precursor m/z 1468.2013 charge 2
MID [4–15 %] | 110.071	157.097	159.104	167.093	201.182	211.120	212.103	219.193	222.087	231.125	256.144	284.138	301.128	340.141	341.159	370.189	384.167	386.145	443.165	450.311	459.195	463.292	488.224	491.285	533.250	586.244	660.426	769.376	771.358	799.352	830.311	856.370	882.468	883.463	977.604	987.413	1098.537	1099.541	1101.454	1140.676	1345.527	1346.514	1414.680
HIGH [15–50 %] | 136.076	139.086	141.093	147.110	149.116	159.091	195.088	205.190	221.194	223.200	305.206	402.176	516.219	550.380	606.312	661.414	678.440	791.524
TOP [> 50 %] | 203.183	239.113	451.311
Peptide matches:
1. THYGGPWGMNEDYATDYWLQVK[+304.2054] - good
Modifications: an iTRAQ 8-plex tag on K22; Molecular formula: C128[13C]7H187N32[15N]O39S; Calculated mass: 2934.3590 Da; Error: +9.9 ppm; Share of listed intensity explained: 53%; Source protein: lysozyme (C7M84_005192, Q20AT0); Neutral mass: 2934.388 Da
What each peak is: 451.311 is y1 | 550.380 is y2 | 678.440 is y3 | 791.524 is y4 | 977.604 is y5 | 1140.676 is y6 | 239.113 is b2 | 402.176 is b3 | 459.195 is b4 | 516.219 is b5 | 799.352 is b7 | 856.370 is b8 | 987.413 is b9 | 1101.454 is b10 | 1345.527 is b12 | 661.414 is y3-NH3 | 384.167 is b3-H2O | 211.120 is a2 | 488.224 is a5 | 771.358 is a7 | 212.103 is internal-GGP | 256.144 is internal-PW-CO | 284.138 is internal-PW | 301.128 is internal-HY | 341.159 is internal-GPW | 586.244 is internal-PWGMN | 110.071 is immonium H | 136.076 is immonium Y | 159.091 is immonium W

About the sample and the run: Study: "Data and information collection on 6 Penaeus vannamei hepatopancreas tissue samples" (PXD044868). The sample was prepared from Penaeus vannamei. Conditions of this sample: material: hepatopancreas; treatment: white spot syndrome virus infection; time: 12 h post infection. enzyme=trypsin. MS used: Q Exactive HF.